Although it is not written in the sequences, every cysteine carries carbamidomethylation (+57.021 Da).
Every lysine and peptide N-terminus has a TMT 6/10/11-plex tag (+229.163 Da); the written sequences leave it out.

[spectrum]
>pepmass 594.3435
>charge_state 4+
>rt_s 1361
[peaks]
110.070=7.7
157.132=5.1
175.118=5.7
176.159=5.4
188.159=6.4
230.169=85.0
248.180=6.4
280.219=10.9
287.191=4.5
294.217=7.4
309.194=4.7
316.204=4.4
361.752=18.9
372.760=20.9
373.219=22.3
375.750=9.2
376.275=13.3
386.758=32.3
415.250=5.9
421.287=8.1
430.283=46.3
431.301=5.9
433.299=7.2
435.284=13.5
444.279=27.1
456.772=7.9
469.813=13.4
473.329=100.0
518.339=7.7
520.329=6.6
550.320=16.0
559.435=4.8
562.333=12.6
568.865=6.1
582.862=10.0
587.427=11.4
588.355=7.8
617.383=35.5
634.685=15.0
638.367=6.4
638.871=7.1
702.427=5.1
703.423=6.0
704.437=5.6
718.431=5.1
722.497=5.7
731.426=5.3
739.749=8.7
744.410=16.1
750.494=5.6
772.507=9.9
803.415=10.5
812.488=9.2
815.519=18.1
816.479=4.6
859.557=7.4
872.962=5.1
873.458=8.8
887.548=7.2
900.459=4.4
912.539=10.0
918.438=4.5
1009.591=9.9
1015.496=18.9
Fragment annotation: 110.070 is imm(H), 230.169 is intact tag, 294.217 is b1++, 375.750 is b2++, 376.275 is y1+, 444.279 is b3++, 473.329 is y2+, 550.320 is b5++, 559.435 is a1+, 587.427 is b1+, 588.355 is y3+, 634.685 is b10+++, 638.367 is y7++, 638.871 is y7++ isotope, 722.497 is a2+, 744.410 is y9++, 750.494 is b2+, 859.557 is a3+, 887.548 is b3+, 900.459 is int PDTNKD
Proposed peptides:
* KYHPDTNKDDPK: almost certain
Modified residues: only the fixed ones | Theoretical neutral mass: 2373.3464 Da | Precursor error: -0.6 ppm | Backbone bonds with an ion: 7 of 11 | Precursor neutral mass: 2373.345 Da | Order not fixed by the main ion series: P4-D5, T6-D9

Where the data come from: Organisms in this study: Homo sapiens and Mus musculus. Sample details: method: TMT isobaric labelling, high pH reversed-phase fractionation, nanoLC-MS/MS DDA; fraction: fraction 3. Proteins were proteolysed with trypsin. How were the ions fragmented? By HCD.